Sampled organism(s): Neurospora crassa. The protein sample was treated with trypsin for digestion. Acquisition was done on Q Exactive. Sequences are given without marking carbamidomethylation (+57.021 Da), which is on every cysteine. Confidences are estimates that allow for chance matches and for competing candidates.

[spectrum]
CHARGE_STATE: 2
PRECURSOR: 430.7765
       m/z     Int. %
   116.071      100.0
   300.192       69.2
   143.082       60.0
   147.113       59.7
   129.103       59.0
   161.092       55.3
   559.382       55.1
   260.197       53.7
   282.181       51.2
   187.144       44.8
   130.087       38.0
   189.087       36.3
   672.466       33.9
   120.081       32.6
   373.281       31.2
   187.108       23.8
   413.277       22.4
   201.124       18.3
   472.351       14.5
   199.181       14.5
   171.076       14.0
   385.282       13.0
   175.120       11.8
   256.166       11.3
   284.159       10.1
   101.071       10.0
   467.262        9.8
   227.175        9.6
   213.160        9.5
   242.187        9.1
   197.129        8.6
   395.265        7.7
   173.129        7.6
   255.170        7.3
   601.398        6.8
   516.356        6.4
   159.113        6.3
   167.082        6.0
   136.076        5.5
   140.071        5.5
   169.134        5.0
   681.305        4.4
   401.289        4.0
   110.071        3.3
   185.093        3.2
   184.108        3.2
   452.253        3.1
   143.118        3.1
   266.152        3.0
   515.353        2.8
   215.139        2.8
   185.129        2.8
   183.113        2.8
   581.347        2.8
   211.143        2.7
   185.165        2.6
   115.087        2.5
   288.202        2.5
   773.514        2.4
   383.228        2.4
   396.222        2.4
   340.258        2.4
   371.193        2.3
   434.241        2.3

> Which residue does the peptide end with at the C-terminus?
K = lysine.

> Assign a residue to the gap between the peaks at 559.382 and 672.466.
A difference of 113.084 is observed; it matches leucine or isoleucine (L/I), residue mass 113.084.

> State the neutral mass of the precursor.
859.538 Da; that is (m/z − 1.00728) times 2.

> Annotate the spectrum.
300.192 -> internal-LSV; 147.113 -> y1; 129.103 -> y1-H2O; 161.092 -> a2; 559.382 -> y5; 260.197 -> y2; 282.181 -> internal-LSV-H2O; 130.087 -> y1-NH3; 189.087 -> b2; 672.466 -> y6; 373.281 -> y3; 413.277 -> internal-LSVL; 472.351 -> y4; 171.076 -> b2-H2O; 284.159 -> b3-H2O; 242.187 -> y2-H2O; 773.514 -> y7; 371.193 -> b4-H2O

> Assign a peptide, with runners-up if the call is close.
STLSVLLK
Estimated confidence: 99%
Alternatives: none found

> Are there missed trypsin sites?
No site was missed.

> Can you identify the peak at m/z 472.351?
m/z 472.351 is labelled y4, which refers to the last 4 residues (VLLK), charge 1+.

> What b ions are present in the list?
b2.